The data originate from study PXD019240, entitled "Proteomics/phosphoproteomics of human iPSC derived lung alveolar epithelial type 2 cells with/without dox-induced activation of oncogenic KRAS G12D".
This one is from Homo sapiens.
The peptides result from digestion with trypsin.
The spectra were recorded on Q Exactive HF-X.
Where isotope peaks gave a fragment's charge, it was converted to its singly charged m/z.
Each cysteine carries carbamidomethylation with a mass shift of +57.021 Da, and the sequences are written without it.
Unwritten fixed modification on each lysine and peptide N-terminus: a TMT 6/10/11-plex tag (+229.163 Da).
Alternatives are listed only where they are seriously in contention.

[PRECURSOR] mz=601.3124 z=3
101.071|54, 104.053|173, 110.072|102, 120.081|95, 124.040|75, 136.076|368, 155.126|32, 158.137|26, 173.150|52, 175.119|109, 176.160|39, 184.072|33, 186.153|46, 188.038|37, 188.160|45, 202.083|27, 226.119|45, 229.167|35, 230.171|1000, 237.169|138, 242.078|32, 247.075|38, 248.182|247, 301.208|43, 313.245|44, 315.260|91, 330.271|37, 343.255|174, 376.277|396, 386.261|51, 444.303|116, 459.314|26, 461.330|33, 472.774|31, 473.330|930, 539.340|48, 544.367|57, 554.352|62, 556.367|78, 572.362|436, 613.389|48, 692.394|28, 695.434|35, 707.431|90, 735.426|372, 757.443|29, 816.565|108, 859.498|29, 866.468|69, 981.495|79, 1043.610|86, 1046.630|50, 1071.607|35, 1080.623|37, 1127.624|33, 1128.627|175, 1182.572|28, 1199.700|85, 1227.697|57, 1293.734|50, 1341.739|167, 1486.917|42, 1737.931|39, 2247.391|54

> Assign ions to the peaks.
376.28	y1
473.33	y2
237.17	y2++
343.26	b1
444.30	b2
572.36	b3
735.43	b4
866.47	b5
981.50	b6
1182.57	b9
556.37	y3-CH4SO
613.39	y4-CH4SO
757.44	y6-CH4SO
554.35	b3-H2O
315.26	a1
544.37	a3
707.43	a4
184.07	int. GSG-H2O
202.08	int. GSG
247.08	int. MD
101.07	immonium Q
104.05	immonium M
136.08	immonium Y
230.17	intact tag

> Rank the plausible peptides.
LTQYMDGSGM[Oxidation]PK
Estimated confidence: high

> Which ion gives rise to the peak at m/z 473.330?
The annotation at m/z 473.330 is y2, which stands for the last 2 residues (PK), charge 1+.

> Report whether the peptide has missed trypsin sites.
None.

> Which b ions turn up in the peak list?
b1, b2, b3, b4, b5, b6 and b9.